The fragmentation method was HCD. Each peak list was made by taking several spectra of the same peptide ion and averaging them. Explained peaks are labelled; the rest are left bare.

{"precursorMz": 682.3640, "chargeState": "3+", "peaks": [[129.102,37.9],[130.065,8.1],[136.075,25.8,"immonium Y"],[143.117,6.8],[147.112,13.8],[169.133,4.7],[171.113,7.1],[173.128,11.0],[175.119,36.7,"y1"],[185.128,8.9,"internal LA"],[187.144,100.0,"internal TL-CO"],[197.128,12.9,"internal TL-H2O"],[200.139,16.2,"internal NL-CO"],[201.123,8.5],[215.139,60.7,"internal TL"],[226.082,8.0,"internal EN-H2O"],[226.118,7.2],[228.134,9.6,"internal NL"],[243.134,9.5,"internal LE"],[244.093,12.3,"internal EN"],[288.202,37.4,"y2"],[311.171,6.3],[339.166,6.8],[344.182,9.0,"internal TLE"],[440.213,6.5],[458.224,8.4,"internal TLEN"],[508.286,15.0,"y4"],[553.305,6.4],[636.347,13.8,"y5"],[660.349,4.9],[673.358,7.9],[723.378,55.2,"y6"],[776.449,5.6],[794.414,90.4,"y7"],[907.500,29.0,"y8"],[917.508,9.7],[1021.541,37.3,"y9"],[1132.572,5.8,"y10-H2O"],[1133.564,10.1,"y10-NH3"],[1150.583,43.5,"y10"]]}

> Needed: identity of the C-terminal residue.
Arginine, i.e. R.

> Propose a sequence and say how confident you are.
KGEHTKTLENLASQGYIR
Posterior probability: 99%

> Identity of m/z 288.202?
m/z 288.202 is due to y2, that is, the last 2 residues (IR), charge 1+.

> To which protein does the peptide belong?
UvrABC system protein A (uvrA, P0A698), residues 159 to 176.

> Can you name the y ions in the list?
y1, y2, y4, y5, y6, y7, y8, y9 and y10.